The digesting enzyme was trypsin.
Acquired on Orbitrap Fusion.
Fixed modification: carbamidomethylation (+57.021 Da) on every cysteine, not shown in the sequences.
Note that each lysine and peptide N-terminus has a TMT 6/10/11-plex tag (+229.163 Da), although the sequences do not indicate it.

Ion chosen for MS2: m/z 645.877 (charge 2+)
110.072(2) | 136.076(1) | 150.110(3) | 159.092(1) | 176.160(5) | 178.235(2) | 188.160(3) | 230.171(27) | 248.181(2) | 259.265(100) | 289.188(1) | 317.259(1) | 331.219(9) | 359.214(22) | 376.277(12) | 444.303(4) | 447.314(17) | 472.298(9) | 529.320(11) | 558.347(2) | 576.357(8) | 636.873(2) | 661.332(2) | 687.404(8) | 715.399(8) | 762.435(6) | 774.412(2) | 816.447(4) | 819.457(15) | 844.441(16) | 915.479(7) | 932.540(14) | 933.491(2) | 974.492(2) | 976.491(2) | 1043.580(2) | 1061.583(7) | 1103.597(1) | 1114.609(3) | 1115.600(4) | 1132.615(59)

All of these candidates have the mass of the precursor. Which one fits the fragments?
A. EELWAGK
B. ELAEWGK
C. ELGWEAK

C - ELGWEAK.

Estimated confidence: almost certain, 99%
Fragment matches: immonium W 159.092, whole tag 230.171, a1 331.219, b1 359.214, y1 376.277, a2 444.303, y2 447.314, b2 472.298, b3 529.320, y3-H2O 558.347, y3 576.357, parent-H2O^2+ 636.873, a4 687.404, b4 715.399, y4 762.435, a5 816.447, y5 819.457, b5 844.441, b6 915.479, y6 932.540